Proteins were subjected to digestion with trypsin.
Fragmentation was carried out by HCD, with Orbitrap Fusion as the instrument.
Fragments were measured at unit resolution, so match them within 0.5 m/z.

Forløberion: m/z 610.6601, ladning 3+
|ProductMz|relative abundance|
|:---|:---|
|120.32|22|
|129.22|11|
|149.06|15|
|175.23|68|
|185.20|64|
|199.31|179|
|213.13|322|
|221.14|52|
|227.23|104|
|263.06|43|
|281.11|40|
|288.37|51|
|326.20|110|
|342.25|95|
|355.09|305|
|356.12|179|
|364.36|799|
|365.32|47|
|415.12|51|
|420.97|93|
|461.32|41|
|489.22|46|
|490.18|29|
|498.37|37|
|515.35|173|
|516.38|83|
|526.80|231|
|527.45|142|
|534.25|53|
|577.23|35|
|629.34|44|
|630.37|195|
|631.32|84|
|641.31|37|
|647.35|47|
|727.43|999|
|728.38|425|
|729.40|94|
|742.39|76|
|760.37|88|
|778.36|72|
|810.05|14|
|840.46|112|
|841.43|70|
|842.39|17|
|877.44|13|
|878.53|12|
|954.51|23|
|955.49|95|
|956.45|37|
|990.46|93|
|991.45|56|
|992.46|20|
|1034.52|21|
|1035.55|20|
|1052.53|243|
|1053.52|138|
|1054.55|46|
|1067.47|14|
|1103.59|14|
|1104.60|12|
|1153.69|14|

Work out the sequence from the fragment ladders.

Given a precursor m/z of 610.6601 and a charge of 3+, the neutral mass equals 1828.958 Da.

The y ladder begins at 19.018 (water plus a proton) and is read from the C-terminus:
y1 175.23: +156.21 = R
y? 515.35: +340.12 = residues not identified by this step
y? 630.37: +115.02 = D
y? 727.43: +97.06 = P
y? 840.46: +113.03 = L/I
y? 955.49: +115.03 = D
y? 1052.53: +97.04 = P
y? 1153.69: +101.16 = T
The last y ion falls 676.28 short of MH+, which corresponds to residues not identified by this step

The b ladder begins at 1.007 (a proton) and is read from the N-terminus:
b2 227.23: +226.22 = a mass that would fit E + P, or L/I + L/I
b3 342.25: +115.02 = D
b4 489.22: +146.97 = F
b? 778.36: +289.14 = a mass that would fit C + W
b? 990.46: +212.10 = a mass that would fit D + P, or L/I + V
b? 1103.59: +113.13 = L/I

Across the two ladders, b 489.22 to the complement of y 1153.69: 188.06 = a mass that would fit G + M, or S + T

These steps get as far as (226.22 Da)DF(188.06 Da)TPDLPD(340.12 Da)R, leaving the gaps open. L stands for leucine or isoleucine, which have the same mass.

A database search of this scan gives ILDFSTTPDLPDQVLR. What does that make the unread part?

226.22 Da is IL, whose residues add up to 226.168.
188.06 Da is ST, whose residues add up to 188.080.
340.12 Da is QVL, whose residues add up to 340.211.
Total: 1828.957 Da calculated, 1828.958 Da from the precursor.

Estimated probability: 99%
Peak annotations:
175.23 y1+
515.35 y4+
630.37 y5+
727.43 y6+
364.36 y6++
840.46 y7+
420.97 y7++
955.49 y8+
1052.53 y9+
526.80 y9++
1153.69 y10+
577.23 y10++
227.23 b2+
342.25 b3+
489.22 b4+
778.36 b7+
990.46 b9+
1103.59 b10+
498.37 y4-NH3+
760.37 b7-H2O+
199.31 a2+
461.32 a4+
631.32 y5+ isotope
728.38 y6+ isotope
841.43 y7+ isotope
956.45 y8+ isotope
991.45 b9+ isotope
1053.52 y9+ isotope
1104.60 b10+ isotope